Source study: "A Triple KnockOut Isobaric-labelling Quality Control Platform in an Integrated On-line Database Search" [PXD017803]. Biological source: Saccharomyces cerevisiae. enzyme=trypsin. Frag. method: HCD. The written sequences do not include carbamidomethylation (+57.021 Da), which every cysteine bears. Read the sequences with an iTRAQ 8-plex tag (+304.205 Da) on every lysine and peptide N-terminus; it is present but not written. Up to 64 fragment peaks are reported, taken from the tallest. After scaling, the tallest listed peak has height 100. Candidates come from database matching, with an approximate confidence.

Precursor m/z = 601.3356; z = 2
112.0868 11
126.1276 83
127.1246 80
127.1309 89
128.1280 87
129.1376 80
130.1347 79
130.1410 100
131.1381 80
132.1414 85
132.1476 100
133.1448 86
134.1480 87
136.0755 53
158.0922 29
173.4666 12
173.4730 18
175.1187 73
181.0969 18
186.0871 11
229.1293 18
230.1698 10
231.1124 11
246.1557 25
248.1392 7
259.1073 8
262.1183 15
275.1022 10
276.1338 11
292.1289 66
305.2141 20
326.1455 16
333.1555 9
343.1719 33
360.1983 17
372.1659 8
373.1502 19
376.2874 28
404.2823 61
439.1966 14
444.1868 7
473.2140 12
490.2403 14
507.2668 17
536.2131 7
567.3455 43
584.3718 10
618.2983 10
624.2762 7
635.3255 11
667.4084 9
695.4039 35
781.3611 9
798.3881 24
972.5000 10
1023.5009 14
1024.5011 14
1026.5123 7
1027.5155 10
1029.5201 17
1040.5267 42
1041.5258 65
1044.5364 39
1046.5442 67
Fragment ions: imm R-NH3 112.0868 | imm Y 136.0755 | y1-NH3 158.0922 | y1 175.1187 | y2-NH3 229.1293 | y2 246.1557 | cleaved tag 305.2141 | int FNA 333.1555 | y3-NH3 343.1719 | y3 360.1983 | a1 376.2874 | b1 404.2823 | int YQF 439.1966 | y4-NH3 490.2403 | y4 507.2668 | b2 567.3455 | y5-NH3 618.2983 | y5 635.3255 | a3 667.4084 | b3 695.4039 | y6-NH3 781.3611 | y6 798.3881
Proposed peptide: VYQFNAR
Confidence: 0.99
Theoretical neutral mass: 1200.6558 Da; Share of listed intensity explained: 26%; Cleavages seen: 6 of 6; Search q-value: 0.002; Protein match: Ribosome assembly protein SQT1 (SQT1, P35184); Residues the ladder does not order: none